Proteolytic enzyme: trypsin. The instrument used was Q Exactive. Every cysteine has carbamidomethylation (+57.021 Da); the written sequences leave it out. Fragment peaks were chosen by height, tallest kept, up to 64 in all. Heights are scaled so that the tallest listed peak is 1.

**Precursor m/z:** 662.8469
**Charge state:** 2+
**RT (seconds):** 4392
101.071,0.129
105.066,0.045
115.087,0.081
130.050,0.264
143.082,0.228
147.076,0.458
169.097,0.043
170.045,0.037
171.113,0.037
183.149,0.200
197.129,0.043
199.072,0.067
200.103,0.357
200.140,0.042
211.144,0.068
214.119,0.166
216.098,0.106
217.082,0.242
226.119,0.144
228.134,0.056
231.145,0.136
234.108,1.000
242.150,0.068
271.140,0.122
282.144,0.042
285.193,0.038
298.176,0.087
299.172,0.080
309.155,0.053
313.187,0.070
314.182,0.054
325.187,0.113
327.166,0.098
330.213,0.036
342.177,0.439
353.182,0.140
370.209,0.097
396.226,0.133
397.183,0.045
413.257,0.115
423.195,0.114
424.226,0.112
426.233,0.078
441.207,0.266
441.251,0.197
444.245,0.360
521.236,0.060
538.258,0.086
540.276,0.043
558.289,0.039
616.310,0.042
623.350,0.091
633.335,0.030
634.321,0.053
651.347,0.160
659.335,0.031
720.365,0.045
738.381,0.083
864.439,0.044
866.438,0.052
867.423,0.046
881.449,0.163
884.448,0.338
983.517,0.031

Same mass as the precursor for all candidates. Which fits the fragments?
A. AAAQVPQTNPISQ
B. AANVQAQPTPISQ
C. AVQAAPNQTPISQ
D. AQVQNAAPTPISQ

Candidate A, AAAQVPQTNPISQ.

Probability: 99%
Interpreted peaks:
234.108,y2
147.076,y1
342.177,b4
444.245,y4
200.103,AQ internal
884.448,y8
441.207,PQTN internal
130.050,y1-NH3
217.082,y2-NH3
143.082,b2
183.149,PI-CO internal
441.251,b5
214.119,b3
881.449,b9
651.347,PQTNPI internal
226.119,PQ internal
396.226,AQVP internal
101.071,Imm-Q
271.140,AAQ internal
325.187,QVP internal
216.098,y2-H2O
327.166,PQT internal
370.209,AAQV internal
298.176,PIS internal
538.258,PQTNP internal
115.087,a2
299.172,AQV internal
426.233,y4-H2O
211.144,PI internal
228.134,QV internal
314.182,a4
309.155,PQT-H2O internal
866.438,y8-H2O
867.423,y8-NH3
197.129,VP internal
540.276,y5-H2O
200.140,QV-CO internal
558.289,y5
983.517,y9
659.335,y6